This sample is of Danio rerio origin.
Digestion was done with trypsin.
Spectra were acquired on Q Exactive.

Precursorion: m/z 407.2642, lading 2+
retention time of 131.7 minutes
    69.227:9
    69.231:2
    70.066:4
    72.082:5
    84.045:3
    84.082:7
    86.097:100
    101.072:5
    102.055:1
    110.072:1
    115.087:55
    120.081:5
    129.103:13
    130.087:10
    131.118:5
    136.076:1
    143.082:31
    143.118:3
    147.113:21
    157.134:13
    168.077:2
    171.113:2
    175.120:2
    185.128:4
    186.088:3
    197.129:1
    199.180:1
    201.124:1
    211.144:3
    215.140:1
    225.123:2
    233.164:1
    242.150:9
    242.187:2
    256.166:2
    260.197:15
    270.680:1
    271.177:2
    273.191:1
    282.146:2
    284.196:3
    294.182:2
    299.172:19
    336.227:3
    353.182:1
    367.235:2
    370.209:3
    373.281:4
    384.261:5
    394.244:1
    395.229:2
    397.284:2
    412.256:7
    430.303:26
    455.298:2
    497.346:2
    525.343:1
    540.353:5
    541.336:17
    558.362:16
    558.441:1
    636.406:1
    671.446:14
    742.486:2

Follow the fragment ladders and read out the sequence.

The precursor sits at m/z 407.2642 with charge 2+, so the neutral mass is 812.514 Da.

From a start of water plus a proton (19.018), the y ions read from the C-terminal end:
y1 147.113: +128.095 = K
y2 260.197: +113.084 = L/I
y3 373.281: +113.084 = L/I
y4 430.303: +57.022 = G
y5 558.362: +128.059 = Q
y6 671.446: +113.084 = L/I
y7 742.486: +71.040 = A
Step from the last y ion to MH+: 71.04 = A

The b series goes from the N-terminus, and its starting value is a proton (1.007):
b2 143.082: +142.075 = maybe A + A
b3 256.166: +113.084 = L/I

The match is the peptide AALQGLLK. Its calculated mass is 812.512 Da. Telling L from I takes more than these masses.

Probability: 99%
Interpreted peaks: Q-17 immonium = 84.045; K-17 immonium = 84.082; L/I immonium = 86.097; Q immonium = 101.072; a2 = 115.087; y1-18 = 129.103; y1-17 = 130.087; b2 = 143.082; GL-28 internal = 143.118; y1 = 147.113; AL-28 internal = 157.134; GL internal = 171.113; AL internal = 185.128; QG internal = 186.088; LQ internal = 242.150; y2-18 = 242.187; b3 = 256.166; y2 = 260.197; GLL internal = 284.196; LQG internal = 299.172; y6^2+ = 336.227; ALQG internal = 370.209; y3 = 373.281; LQGL internal = 412.256; y4 = 430.303; y5-17 = 541.336; y5 = 558.362; y6 = 671.446; y7 = 742.486